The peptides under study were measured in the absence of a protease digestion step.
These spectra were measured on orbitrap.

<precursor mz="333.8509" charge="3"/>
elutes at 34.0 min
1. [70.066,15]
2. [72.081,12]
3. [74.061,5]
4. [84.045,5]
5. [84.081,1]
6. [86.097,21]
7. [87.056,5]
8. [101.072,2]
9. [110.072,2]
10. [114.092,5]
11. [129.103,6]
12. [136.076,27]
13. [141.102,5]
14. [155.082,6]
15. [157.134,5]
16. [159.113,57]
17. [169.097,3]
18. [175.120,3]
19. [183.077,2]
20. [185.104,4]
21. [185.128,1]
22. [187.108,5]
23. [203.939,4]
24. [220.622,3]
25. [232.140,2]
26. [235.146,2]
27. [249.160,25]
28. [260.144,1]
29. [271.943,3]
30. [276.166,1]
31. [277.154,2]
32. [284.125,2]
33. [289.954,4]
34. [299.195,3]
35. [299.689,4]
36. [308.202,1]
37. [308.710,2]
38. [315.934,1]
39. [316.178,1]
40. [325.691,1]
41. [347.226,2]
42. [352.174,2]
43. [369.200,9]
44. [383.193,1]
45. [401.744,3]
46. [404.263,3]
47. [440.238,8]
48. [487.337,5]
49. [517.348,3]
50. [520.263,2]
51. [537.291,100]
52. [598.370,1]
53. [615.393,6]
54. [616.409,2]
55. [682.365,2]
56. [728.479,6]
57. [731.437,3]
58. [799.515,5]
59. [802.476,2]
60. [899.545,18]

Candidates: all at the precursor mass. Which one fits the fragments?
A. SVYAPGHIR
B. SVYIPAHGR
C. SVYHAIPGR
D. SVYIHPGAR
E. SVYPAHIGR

Option: B; peptide: SVYIPAHGR. Matched b and y ions stand at 3 for A, 9 for B, 4 for C, 4 for D and 4 for E.

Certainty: confident, 99%
What each peak is: imm P at 70.066 | imm V at 72.081 | imm L/I at 86.097 | imm H at 110.072 | imm Y at 136.076 | a2+ at 159.113 | b2-H2O+ at 169.097 | y1+ at 175.120 | y3++ at 185.104 | b2+ at 187.108 | y4++ at 220.622 | y2+ at 232.140 | YI-CO internal at 249.160 | YI internal at 277.154 | y6++ at 325.691 | y3-NH3+ at 352.174 | y3+ at 369.200 | y4+ at 440.238 | y5-NH3+ at 520.263 | y5+ at 537.291
Apparently also in the isolation window: TPADVIKTR, charge 3, m/z 334.20; its peaks: y2+ at 276.166 | y3+ at 404.263 | y4+ at 517.348 | y6+ at 731.437 | y7+ at 802.476